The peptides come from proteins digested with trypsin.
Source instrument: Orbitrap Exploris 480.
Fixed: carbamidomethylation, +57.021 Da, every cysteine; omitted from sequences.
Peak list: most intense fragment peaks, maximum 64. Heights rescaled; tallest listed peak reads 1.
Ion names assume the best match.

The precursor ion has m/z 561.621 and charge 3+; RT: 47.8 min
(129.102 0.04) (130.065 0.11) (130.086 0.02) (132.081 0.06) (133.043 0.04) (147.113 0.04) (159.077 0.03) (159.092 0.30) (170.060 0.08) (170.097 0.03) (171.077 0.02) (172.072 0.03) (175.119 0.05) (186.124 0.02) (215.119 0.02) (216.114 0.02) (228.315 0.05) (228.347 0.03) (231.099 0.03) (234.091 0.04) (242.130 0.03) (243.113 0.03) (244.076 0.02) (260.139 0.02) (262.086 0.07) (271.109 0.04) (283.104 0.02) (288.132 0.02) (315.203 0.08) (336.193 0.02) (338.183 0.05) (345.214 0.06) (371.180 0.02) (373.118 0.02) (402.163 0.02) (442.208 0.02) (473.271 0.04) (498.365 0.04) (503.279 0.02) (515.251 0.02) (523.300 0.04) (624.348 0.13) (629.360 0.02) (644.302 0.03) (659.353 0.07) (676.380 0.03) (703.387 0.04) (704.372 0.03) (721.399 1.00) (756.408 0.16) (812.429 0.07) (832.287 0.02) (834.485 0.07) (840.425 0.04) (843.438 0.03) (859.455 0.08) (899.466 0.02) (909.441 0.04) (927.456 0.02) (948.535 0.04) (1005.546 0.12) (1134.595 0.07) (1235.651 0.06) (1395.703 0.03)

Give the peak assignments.
147.113 = y1, 315.203 = y3, 473.271 = y5, 659.353 = y6, 756.408 = y7, 843.438 = y8, 159.077 = b2, 644.302 = b6, 371.180 = b7++, 840.425 = b8, 927.456 = b9, 129.102 = y1-H2O, 130.086 = y1-NH3, 909.441 = b9-H2O, 812.429 = a8, 899.466 = a9, 442.208 = int PWGT, 159.092 = imm(W)

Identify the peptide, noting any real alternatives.
TGEAREPVSPWGTPAK (secure, 99%)

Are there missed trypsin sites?
The missed-cleavage count is 1, with no cut after R5.

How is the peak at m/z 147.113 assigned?
m/z 147.113, ion y1, the last residue (K), charge 1+.